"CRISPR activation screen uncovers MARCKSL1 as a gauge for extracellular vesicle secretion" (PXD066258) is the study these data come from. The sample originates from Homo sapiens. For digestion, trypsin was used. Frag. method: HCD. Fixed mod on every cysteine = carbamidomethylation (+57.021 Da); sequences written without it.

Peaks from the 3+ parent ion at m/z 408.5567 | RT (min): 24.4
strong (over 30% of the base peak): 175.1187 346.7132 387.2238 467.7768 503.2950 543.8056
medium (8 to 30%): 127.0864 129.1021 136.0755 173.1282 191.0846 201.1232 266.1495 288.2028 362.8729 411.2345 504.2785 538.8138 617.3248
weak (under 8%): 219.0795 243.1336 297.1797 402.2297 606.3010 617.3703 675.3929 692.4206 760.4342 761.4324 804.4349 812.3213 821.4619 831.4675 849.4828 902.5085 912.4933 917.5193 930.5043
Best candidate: M(+15.99)AALEVYVRR 0.99
Mods: oxidation on M1 | Precursor mass error: -0.8 ppm | Intensity explained: 56% | Bond coverage: 7 of 9 | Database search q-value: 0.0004 | Protein: Acetyl-CoA carboxylase 1 (ACACA, Q13085) | Position in protein: 1147-1156 | Protein's organism: Homo sapiens
Matched peaks: y1 at 175.12, y4++ at 297.18, y5 at 692.42, y5++ at 346.71, y6 at 821.46, y6++ at 411.23, y7++ at 467.78, y8++ at 503.30, y9++ at 538.81, b2 at 219.08, y5-NH3 at 675.39, y6-NH3 at 804.43, y6-H2O++ at 402.23, y7-NH3 at 917.52, a2 at 191.08, parent-CH4SO+++ at 387.22, int(LE) at 243.13, immonium Y at 136.08